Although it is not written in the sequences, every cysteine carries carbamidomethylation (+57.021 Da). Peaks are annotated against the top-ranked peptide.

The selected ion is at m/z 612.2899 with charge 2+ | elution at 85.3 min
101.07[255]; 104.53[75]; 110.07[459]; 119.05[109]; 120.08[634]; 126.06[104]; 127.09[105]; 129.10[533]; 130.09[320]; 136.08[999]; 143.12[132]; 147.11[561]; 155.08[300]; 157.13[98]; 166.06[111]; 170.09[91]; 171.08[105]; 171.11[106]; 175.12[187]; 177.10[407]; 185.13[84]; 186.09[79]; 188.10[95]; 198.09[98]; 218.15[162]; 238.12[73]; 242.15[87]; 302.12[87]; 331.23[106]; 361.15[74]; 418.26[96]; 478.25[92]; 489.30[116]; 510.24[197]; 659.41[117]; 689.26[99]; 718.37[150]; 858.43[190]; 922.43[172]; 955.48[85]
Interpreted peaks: 147.11 (y1), 218.15 (y2), 331.23 (y3), 718.37 (y7), 922.43 (y9), 510.24 (y10++), 129.10 (y1-H2O), 130.09 (y1-NH3), 858.43 (y9-CH4SO), 955.48 (y10-CH4SO), 478.25 (y10-CH4SO++), 177.10 (a2), 302.12 (internal PGM[Oxidation]), 101.07 (Q immonium), 120.08 (F immonium)
ID: GFPGM[Oxidation]SGQDLAK - very strong, 99%
Modified residues: oxidation on M5
Elemental formula: C52H82N14O18S
Mass error: +0.0 ppm
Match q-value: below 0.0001
From protein: Carbamoyl phosphate synthase small chain (carA, A0ABR4R9T1)
Taxon: Bordetella bronchiseptica
Observed mass: 1222.565 Da

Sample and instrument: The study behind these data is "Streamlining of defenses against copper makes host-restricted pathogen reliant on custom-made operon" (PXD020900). The specimen is from Bordetella bronchiseptica. Sample conditions: material: cells; medium: Stainer-Scholte medium. Cleavage enzyme: trypsin. The peptides were measured on Q Exactive.